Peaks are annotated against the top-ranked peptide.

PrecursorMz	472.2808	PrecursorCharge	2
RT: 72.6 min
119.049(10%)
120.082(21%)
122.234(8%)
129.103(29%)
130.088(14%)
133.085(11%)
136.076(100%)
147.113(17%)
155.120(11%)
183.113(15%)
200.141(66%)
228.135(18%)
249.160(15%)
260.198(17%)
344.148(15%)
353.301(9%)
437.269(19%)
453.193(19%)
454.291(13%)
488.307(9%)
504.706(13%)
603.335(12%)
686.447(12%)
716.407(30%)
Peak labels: 147.11 = y1, 260.20 = y2, 488.31 = y4, 603.34 = y5, 228.14 = b2, 129.10 = y1-18, 130.09 = y1-17, 200.14 = a2, 344.15 = internal IDD
Peptide matches:
  NLIDDILK (0.99)
PTMs: none | Molecular formula: C42H74N10O14 | Monoisotopic mass: 942.5386 Da | Precursor error: +8.9 ppm | Share of listed intensity explained: 39% | Cleavages seen: 5 of 7 | Protein match: DNA mismatch repair protein MSH1, mitochondrial (MSH1, P25846) | Residues: 509-516 | Protein's organism: Saccharomyces cerevisiae | Order not shown by the fragments: N1-L2, D5-I6

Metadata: Organism: Saccharomyces cerevisiae. Protein cleavage by trypsin. Fragmentation was done with HCD.